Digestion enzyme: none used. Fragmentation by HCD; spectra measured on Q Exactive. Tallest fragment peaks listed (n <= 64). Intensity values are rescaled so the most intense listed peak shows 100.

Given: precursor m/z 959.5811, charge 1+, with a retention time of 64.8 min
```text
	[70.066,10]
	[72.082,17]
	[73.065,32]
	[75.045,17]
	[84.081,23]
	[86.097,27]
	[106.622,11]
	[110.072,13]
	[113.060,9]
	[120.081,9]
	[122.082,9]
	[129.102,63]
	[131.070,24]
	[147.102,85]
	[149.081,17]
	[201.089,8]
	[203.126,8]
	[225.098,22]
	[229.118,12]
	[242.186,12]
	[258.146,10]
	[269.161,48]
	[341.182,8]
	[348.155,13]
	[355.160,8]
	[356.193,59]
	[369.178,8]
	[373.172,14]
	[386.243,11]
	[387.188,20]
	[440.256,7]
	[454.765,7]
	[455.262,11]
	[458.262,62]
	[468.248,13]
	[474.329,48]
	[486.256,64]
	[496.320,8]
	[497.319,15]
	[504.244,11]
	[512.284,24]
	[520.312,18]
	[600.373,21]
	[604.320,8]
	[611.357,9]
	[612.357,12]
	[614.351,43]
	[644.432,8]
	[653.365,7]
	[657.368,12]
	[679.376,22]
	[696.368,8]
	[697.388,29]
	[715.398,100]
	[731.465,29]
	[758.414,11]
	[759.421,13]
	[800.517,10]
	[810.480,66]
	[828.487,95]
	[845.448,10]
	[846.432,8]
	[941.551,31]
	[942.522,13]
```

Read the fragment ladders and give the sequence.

With a charge of 1+, the precursor at m/z 959.5811 amounts to 958.574 Da as a neutral molecule.

y ladder from the C-terminus, baseline water + proton = 19.018:
y? 474.329: +455.311 = a stretch of undetermined residues
y? 644.432: +170.103 = a gap (could be A + V, or G + L/I, in either order)
y? 731.465: +87.033 = S
Remaining mass between the last y ion and MH+: 228.12 = a gap (could be D + L/I, or E + V, in either order)

We read the b series from the N-terminus, starting from a proton (1.007):
b2 229.118: +228.111 = a gap (could be D + L/I, or E + V, or M + P, in either order)
b4 373.172: +144.054 = a gap (could be G + S, in either order)
b5 486.256: +113.084 = L/I
b6 614.351: +128.095 = K
b7 715.398: +101.047 = T
b8 828.487: +113.089 = L/I
What remains between the final b ion and the whole peptide (MH+, less water)? 113.08 = L/I

From b 373.172, y 644.432 and the neutral mass: 57.02 = G

That gives [228.111]SGLKTLL; these steps do not settle the rest. L is written for L/I.

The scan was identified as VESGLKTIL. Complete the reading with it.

The gap of 228.111 is VE, calculated 228.111.
Whole peptide: calculated 958.570 Da, measured 958.574.

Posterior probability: 99%
Ions assigned:
72.082 Imm-V
84.081 Imm-K-NH3
86.097 Imm-L/I
229.118 b2
242.186 internal-LK
258.146 internal-SGL
355.160 b4-H2O
373.172 b4
386.243 internal-SGLK
387.188 internal-ESGL
458.262 a5
468.248 b5-H2O
474.329 y4
486.256 b5
614.351 b6
644.432 y6
697.388 b7-H2O
715.398 b7
731.465 y7
810.480 b8-H2O
828.487 b8
Looks chimeric with: AEFVGVSHL, charge 1, m/z 958.50; its peaks: y2 269.161, b3 348.155, y3 356.193, y4 455.262, b5 504.244, y5 512.284